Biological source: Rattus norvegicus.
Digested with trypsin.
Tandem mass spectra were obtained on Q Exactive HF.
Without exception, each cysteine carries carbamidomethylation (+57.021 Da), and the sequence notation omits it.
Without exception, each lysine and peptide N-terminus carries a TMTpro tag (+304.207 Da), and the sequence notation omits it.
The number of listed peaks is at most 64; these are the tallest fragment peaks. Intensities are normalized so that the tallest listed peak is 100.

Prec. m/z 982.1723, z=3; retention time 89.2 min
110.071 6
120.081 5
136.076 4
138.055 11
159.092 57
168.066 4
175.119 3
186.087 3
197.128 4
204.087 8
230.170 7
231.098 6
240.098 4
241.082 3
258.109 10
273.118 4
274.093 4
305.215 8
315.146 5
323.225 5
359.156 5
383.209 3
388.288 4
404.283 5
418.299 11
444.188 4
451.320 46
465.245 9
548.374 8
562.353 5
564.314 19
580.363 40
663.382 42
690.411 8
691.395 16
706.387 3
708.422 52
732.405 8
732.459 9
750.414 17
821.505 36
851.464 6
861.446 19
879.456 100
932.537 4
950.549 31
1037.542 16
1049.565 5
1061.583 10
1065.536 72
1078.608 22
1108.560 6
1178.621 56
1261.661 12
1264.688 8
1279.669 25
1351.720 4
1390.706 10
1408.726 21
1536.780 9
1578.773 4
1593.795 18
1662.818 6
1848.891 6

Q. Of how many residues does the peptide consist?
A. It contains 19 residues.

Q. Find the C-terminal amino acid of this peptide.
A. Lysine, i.e. K.

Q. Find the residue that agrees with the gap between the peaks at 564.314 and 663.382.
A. The spacing of 99.068 matches valine (V), whose residue mass is 99.068.

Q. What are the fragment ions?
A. 451.320: y1 +K, 580.363: y2 +E, 708.422: y3 +Q, 821.505: y4 +I, 950.549: y5 +E, 1078.608: y6 +Q, 1264.688: y7 +W, 1351.720: y8 +S, 465.245: b1 +C, 564.314: b2 +V, 663.382: b3 +V, 750.414: b4 +S, 879.456: b5 +E, 1065.536: b6 +W, 1178.621: b7 +I, 1279.669: b8 +T, 1536.780: b10 +EQ, 1593.795: b11 +G, 562.353: y2-H2O, 690.411: y3-H2O, 691.395: y3-NH3, 932.537: y5-H2O, 1061.583: y6-NH3, 732.405: b4-H2O, 861.446: b5-H2O, 1261.661: b8-H2O, 1390.706: b9-H2O, 1662.818: b12-H2O, 1848.891: b13-H2O, 851.464: a5, 1037.542: a6, 186.087: internal QG, 231.098: internal TE, 240.098: internal EQ-H2O, 258.109: internal EQ, 273.118: internal QGS, 315.146: internal WQ, 359.156: internal TEQ, 444.188: internal WQE, 159.092: immonium W, 305.215: whole tag

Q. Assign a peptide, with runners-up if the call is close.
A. CVVSEWITEQGSWQEIQEK
Confidence: almost certain